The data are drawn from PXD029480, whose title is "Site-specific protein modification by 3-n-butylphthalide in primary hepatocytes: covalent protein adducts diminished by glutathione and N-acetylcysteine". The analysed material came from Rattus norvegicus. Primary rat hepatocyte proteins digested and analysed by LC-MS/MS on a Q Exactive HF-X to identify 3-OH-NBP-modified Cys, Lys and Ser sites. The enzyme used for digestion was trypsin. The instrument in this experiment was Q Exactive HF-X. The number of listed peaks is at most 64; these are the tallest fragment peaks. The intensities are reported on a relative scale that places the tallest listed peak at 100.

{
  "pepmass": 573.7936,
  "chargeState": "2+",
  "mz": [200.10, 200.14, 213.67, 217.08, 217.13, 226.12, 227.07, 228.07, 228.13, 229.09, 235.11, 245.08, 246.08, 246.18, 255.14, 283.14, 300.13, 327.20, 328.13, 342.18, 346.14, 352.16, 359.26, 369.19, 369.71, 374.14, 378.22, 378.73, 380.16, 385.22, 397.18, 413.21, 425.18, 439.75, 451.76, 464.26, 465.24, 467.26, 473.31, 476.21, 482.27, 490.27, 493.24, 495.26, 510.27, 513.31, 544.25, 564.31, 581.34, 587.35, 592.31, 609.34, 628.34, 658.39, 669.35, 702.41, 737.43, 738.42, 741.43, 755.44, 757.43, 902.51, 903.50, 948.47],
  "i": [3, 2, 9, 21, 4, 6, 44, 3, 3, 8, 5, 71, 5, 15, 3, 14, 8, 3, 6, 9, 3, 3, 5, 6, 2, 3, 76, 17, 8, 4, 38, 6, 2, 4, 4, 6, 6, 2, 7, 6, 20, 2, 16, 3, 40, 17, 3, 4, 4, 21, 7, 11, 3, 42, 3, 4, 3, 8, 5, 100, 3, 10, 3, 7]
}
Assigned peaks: a2 = 217.08 | b2-H2O = 227.07 | b2 = 245.08 | y2 = 246.18 | PAN internal = 283.14 | ANN internal = 300.13 | NIV internal = 327.20 | NNI internal = 342.18 | y3 = 359.26 | y7-NH3(2+) = 369.71 | b3-H2O = 374.14 | y7(2+) = 378.22 | PANN internal = 397.18 | y8(2+) = 451.76 | y4 = 473.31 | PANNI internal = 510.27 | y5 = 587.35 | y6 = 658.39 | y7-NH3 = 738.42 | y7 = 755.44 | y8 = 902.51
ID: EDFPANNIVK
Match confidence: 0.99
Lower-ranked matches: none found
Formula: C51H79N13O17
Calculated monoisotopic mass: 1145.5717 Da
Error: +0.8 ppm
Bonds covered: 7 of 9
Taxon: Rattus norvegicus
Measured neutral mass: 1145.573 Da
Peptide ends: one end was not made by the enzyme
Residues whose order the peaks leave open: E1-D2, V9-K10